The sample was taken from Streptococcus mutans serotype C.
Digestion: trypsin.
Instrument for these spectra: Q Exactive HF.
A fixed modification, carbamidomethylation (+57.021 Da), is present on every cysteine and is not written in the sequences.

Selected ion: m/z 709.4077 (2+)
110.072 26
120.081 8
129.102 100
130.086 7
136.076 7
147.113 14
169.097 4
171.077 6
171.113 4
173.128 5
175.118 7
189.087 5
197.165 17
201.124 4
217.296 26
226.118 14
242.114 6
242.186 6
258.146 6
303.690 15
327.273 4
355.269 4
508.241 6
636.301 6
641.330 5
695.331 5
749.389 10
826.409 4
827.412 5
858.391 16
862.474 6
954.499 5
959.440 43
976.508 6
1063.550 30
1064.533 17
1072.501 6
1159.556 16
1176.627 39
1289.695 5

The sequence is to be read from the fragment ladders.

The precursor appears at m/z 709.4077 with charge 2+; its neutral mass is 1416.801 Da.

Take water plus a proton (19.018) as the start and read the y series from the C-terminus:
y1 147.113: +128.095 = K
y ion 508.241: +361.128 = unidentified residues
y ion 636.301: +128.060 = Q
y ion 749.389: +113.088 = L/I
y ion 862.474: +113.085 = L/I
y ion 976.508: +114.034 = N
y ion 1063.550: +87.042 = S
y ion 1176.627: +113.077 = L/I
y ion 1289.695: +113.068 = L/I
Taking the last y ion from MH+ leaves 128.11 = K

With a proton (1.007) as the starting point, the b ladder from the N-terminus reads:
b2 242.186: +241.179 = possibly K + L/I
b3 355.269: +113.083 = L/I

That gives KLLSNLLQ[361.128]K; these steps do not settle the rest. L = Leu or Ile.

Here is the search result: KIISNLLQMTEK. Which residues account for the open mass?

The gap of 361.128 is MTE, calculated 361.131.
The peptide's calculated mass is 1416.801 Da.

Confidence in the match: firm
Peak assignments: y1 (147.11), y4 (508.24), y5 (636.30), y6 (749.39), y7 (862.47), y8 (976.51), y9 (1063.55), y10 (1176.63), y11 (1289.70), b2 (242.19), b3 (355.27), y1-H2O (129.10), y1-NH3 (130.09), y2-H2O (258.15), a3 (327.27)
Probable co-eluting peptide: TSASITYQNMFR [z=2] - y1 (175.12), b2 (189.09), y5 (695.33), y6 (858.39), y7 (959.44), y9 (1159.56)